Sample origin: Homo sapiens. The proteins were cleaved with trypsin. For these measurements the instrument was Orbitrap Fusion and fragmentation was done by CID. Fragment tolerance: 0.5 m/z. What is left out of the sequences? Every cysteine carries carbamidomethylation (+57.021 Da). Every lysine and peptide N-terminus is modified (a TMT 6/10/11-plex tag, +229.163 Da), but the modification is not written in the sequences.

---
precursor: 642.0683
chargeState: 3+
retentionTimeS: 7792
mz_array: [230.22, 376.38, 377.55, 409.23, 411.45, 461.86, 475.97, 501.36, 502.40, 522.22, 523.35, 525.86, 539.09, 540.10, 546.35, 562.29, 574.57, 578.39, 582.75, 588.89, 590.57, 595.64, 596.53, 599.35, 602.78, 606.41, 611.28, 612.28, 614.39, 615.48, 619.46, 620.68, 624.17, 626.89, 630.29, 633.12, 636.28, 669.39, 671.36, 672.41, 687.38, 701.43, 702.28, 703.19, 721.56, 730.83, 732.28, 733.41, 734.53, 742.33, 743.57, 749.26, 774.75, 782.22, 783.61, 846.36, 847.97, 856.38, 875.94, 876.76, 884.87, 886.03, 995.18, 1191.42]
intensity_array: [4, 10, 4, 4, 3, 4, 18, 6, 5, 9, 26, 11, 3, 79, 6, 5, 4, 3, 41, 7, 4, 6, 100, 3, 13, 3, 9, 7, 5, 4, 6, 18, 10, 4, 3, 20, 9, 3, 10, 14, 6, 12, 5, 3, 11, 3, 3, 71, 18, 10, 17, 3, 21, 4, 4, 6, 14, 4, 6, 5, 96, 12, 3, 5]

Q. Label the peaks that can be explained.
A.
m/z 376.38: y1
m/z 475.97: b4(2+)
m/z 523.35: y2
m/z 540.10: b5(2+)
m/z 596.53: b6(2+)
m/z 619.46: y3-NH3
m/z 701.43: b8(2+)
m/z 733.41: y4
m/z 734.53: y4 isotope
m/z 774.75: y9(2+) or b9(2+)

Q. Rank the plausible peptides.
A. FSKEQLPIFK
Estimated confidence: high, 99%
Competing matches: none in contention